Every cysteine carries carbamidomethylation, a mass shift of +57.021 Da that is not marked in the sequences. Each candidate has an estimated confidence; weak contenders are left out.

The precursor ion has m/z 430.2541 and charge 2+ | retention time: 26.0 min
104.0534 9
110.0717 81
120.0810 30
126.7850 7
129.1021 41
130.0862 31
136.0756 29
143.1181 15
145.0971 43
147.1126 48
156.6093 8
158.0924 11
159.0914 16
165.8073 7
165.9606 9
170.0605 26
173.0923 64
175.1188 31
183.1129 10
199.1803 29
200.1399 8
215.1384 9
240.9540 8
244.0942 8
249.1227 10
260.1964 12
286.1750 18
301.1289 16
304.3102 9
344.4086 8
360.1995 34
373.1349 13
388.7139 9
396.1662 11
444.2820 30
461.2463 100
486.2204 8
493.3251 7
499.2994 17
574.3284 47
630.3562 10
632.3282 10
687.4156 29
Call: TALITGAGR
Conf.: 99%
PTMs: none
Molecular formula: C36H66N12O12
Theoretical neutral mass: 858.4923 Da
Mass error: +1.5 ppm
Explained intensity: 39%
Residues the ladder does not order: T1-A2, G6-G8
Peak identities: a2 at 145.10, y1-NH3 at 158.09, b2 at 173.09, y1 at 175.12, b3 at 286.18, y4 at 360.20, y5 at 461.25, y6 at 574.33, y7 at 687.42

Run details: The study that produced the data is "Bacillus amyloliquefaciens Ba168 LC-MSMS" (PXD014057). Material from Bacillus amyloliquefaciens was analysed. Recorded for this sample: strain: Ba168 (CGMCC 6462); material: culture supernatant proteins; medium: inorganic nitrogen medium (glucose, ammonium sulfate); time: 72 h; extract: ammonium sulfate precipitate, tryptic digest. Proteins were subjected to digestion with trypsin. Instrument = Q Exactive.